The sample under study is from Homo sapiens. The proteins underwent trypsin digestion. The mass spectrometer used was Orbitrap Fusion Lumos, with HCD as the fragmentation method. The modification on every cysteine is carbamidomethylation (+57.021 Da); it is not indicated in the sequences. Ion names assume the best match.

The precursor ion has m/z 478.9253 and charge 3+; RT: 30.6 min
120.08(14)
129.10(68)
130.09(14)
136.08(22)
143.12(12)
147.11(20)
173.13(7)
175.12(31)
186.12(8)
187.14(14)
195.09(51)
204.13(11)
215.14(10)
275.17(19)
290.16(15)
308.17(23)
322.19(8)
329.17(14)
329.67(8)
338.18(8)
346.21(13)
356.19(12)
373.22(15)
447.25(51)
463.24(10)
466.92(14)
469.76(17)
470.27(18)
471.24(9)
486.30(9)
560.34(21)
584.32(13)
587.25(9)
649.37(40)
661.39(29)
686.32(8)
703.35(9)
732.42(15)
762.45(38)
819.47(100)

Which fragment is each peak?
147.11: y1
204.13: y2
275.17: y3
346.21: y4
447.25: y5
560.34: y6
661.39: y7
732.42: y8
703.35: b6
129.10: y1-H2O
130.09: y1-NH3
186.12: y2-H2O
322.19: y7-H2O++
587.25: b5-NH3

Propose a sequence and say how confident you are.
#1 QMKSEVATLTAAGK	very strong, 99%
Likely also present: HGLYLPTR (2+, m/z 478.77): y1 175.12, b2 195.09, b3 308.17, y3 373.22, b4 471.24, y4 486.30, b5 584.32, y5 649.37, y6 762.45, y7 819.47